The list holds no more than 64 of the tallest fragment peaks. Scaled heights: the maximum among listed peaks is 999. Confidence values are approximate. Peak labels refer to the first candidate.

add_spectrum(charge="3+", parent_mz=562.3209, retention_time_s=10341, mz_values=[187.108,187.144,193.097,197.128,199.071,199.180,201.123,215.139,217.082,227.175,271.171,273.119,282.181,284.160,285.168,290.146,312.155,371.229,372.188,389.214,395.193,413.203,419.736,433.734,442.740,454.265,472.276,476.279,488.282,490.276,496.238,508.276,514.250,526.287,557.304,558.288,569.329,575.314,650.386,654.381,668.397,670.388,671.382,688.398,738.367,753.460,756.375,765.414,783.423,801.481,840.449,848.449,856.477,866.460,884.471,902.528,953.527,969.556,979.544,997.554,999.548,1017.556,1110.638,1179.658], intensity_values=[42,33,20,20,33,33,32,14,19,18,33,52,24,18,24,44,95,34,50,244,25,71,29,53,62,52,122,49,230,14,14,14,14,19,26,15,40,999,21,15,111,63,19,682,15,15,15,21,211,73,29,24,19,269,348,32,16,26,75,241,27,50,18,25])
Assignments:
mz,ion
290.146,y2 +DR
389.214,y3 +V
488.282,y4 +V
575.314,y5 +S
688.398,y6 +L
801.481,y7 +L
902.528,y8 +T
1017.556,y9 +D
371.229,b3 +KLE
472.276,b4 +T
569.329,b5 +P
285.168,b5++
668.397,b6 +V
783.423,b7 +D
884.471,b8 +T
442.740,b8++
997.554,b9 +L
1110.638,b10 +L
273.119,y2-NH3
372.188,y3-NH3
557.304,y5-H2O
558.288,y5-NH3
670.388,y6-H2O
999.548,y9-H2O
454.265,b4-H2O
650.386,b6-H2O
765.414,b7-H2O
866.460,b8-H2O
433.734,b8-H2O++
979.544,b9-H2O
490.276,b9-H2O++
1179.658,b11-H2O
856.477,a8
969.556,a9
187.108,internal-SV
187.144,internal-TL-CO
197.128,internal-PV
199.071,internal-DT-H2O
199.180,internal-LL-CO
201.123,internal-LS
215.139,internal-TL
217.082,internal-DT
227.175,internal-LL
312.155,internal-PVD
413.203,internal-TPVD
526.287,internal-PVDTL
Shortlist:
1. KLETPVDTLLSVVDR (almost certain)
Modified residues: none
Elemental formula: C74H129N19O25
Precursor mass error: +0.1 ppm
Intensity explained: 93%
Backbone bonds with an ion: 11 of 14
Residues the ladder does not order: K1-E3, D14-R15

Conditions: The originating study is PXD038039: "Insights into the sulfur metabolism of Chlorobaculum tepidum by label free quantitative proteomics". In terms of species, the sample is from Chlorobaculum tepidum TLS. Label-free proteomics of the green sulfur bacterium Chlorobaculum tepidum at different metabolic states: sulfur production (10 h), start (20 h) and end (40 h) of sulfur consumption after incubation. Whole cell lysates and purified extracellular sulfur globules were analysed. Sample details: material: whole cell lysate; time: 40 hours post incubation. The protein sample was treated with trypsin for digestion. MS2 fragmentation method: HCD.